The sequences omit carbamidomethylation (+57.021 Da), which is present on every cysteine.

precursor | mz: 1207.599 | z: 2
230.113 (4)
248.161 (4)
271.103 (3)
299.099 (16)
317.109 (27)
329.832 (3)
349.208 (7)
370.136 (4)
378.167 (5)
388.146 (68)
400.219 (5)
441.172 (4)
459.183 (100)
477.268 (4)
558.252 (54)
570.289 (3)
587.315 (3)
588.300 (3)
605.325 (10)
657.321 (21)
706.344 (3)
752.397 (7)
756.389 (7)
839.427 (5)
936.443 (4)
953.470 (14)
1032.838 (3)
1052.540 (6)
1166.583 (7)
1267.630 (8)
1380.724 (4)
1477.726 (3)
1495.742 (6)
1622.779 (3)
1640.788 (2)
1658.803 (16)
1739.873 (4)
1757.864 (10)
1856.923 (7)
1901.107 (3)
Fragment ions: 459.183 = b5, 388.146 = b4, 558.252 = b6, 317.109 = b3, 657.321 = b7, 1658.803 = y14, 299.099 = b3-H2O, 953.470 = y8, 1757.864 = y15, 605.325 = y5, 1267.630 = y11, 756.389 = b8, 1166.583 = y10, 752.397 = y6, 349.208 = y3, 1052.540 = y9, 1495.742 = y13, 839.427 = y7, 378.167 = int VYD, 230.113 = int QT, 936.443 = y8-NH3, 1380.724 = y12, 1739.873 = y15-H2O, 441.172 = b5-H2O, 477.268 = y4, 370.136 = b4-H2O, 248.161 = y2, 588.300 = y5-NH3, 1477.726 = y13-H2O, 587.315 = y5-H2O, 1640.788 = y14-H2O
Proposed peptides: {"[Carbamyl]-DSAAAVVVYDITNVNSFQQTTK": 0.99}
Calculated mass: 2413.1761 Da | Share of listed intensity explained: 93% | Precursor neutral mass: 2413.183 Da | Residues whose order the peaks leave open: D1-A3, T21-K22

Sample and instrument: The sample under study is from Homo sapiens. Peptides were generated by digestion with trypsin. Which fragmentation method? HCD.